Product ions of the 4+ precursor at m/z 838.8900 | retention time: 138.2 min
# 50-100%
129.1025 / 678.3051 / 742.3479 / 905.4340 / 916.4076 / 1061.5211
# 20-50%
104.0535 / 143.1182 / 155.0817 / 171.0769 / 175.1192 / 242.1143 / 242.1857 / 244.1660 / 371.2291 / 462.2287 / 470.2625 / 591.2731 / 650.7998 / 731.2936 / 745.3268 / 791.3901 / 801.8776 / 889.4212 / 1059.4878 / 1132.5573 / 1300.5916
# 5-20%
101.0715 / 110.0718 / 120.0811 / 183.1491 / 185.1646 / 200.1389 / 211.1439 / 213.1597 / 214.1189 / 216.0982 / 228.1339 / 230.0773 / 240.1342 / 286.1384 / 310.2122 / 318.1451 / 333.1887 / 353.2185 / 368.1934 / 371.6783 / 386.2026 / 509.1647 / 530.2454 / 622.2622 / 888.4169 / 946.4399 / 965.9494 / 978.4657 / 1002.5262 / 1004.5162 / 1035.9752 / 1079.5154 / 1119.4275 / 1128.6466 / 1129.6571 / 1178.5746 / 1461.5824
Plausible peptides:
  LKEPGGGSFRDDDDINDVASMAGVNLSEESAR at M+1, fairly confident, 90%
PTMs: none | Elemental formula: C137H219N41O55S | Backbone bonds with an ion: 15 of 31 | Protein: Transcription initiation factor TFIID subunit 4 (TAF4, O00268) | Organism: Homo sapiens | Observed mass: 3351.531 Da (M+1 peak) | Order not fixed by the main ion series: L1-K2, P4-D14, N16-D17, A19-M21, G23-V24, S30-A31
Annotated peaks:
- M immonium, 104.0535
- F immonium, 120.0811
- int(PG), 155.0817
- y1, 175.1192
- int(IN-CO), 200.1389
- int(VN), 214.1189
- int(IN), 228.1339
- int(ND), 230.0773
- b2, 242.1857
- int(DVA), 286.1384
- y3, 333.1887
- b3-H2O, 353.2185
- b3, 371.2291
- y4, 462.2287
- y5, 591.2731
- y6, 678.3051
- b14^2+, 745.3268
- y7, 791.3901
- b15^2+, 801.8776
- y8, 905.4340
- b17^2+, 916.4076
- b18^2+, 965.9494
- b20-H2O^2+, 1035.9752
- y10, 1061.5211
- y11, 1132.5573

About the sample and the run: The sample was prepared from Homo sapiens. Conditions of this sample: strain: HUVEC (primary human umbilical vein endothelial cells); material: endothelial cells; treatment: interleukin 1-beta; extract: nuclear protein fraction; method: label-free DDA, Q Exactive. The proteins underwent trypsin digestion. Fragmentation = HCD.